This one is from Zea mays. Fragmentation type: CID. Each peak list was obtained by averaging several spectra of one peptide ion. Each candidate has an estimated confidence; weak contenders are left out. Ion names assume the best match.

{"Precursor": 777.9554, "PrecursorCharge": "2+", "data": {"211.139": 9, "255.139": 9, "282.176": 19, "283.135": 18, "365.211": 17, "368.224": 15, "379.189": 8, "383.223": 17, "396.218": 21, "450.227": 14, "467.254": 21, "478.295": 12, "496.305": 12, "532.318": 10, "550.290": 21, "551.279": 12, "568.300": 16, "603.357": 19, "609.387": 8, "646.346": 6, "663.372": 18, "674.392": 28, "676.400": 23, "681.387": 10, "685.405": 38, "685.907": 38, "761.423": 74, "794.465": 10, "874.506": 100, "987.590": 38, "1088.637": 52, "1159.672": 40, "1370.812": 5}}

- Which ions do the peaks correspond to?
  y4 (532.318), y5 (603.357), y6 (674.392), y7 (761.423), y8 (874.506), y9 (987.590), y10 (1088.637), y11 (1159.672), y13++ (685.405), b3 (283.135), b4 (396.218), b5 (467.254), b6 (568.300), b7 (681.387), b8 (794.465), y13-H2O++ (676.400), b4-NH3 (379.189), b5-NH3 (450.227), b6-H2O (550.290), b6-NH3 (551.279), b7-H2O (663.372), a3 (255.139), a4 (368.224), internal-PL (211.139), internal-PLA (282.176), internal-PLAT (383.223), internal-PLATI (496.305), internal-PLATIL (609.387), y13++ isotope (685.907)

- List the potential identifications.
  1. ANPLATILSAAMLLR (confidence 0.99)

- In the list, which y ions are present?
  y4, y5, y6, y7, y8, y9, y10, y11 and y13.

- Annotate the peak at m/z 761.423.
  The ion y7 accounts for m/z 761.423: the last 7 residues (SAAMLLR), charge 1+.

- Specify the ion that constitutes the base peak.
  m/z 874.506 is y8: the last 8 residues (LSAAMLLR), charge 1+.